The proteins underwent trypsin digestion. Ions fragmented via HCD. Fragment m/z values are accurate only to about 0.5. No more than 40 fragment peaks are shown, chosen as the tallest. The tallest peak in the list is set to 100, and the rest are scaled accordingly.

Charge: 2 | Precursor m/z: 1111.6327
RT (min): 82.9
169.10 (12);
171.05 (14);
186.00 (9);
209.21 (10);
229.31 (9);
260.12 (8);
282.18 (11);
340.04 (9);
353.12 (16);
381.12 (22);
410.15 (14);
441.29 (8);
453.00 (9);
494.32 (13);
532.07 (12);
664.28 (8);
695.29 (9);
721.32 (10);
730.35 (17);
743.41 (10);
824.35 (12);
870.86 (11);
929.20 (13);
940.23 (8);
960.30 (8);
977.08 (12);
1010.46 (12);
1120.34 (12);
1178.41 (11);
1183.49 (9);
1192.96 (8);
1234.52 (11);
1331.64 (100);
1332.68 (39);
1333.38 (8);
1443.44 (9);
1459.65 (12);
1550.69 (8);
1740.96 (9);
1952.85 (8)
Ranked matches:
1. AVVPDPALKPLALLYEQAASR - 0.90
Intensity explained: 50%
Cleavages seen: 8 of 20
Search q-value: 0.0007
Residues whose order the peaks leave open: A1-V2, P4-D5, P6-L8, L11-L14, Y15-E16, Q17-R21
Ions assigned: 1331.64 (y12+), 1332.68 (y12+ M+1), 730.35 (y13++), 171.05 (b2+), 824.35 (y7+), 977.08 (y18++), 1459.65 (y13+), 532.07 (y5+), 870.86 (y16++), 1234.52 (y11+), 721.32 (y13-H2O++), 1740.96 (y16+), 960.30 (a10+), 1952.85 (y18+)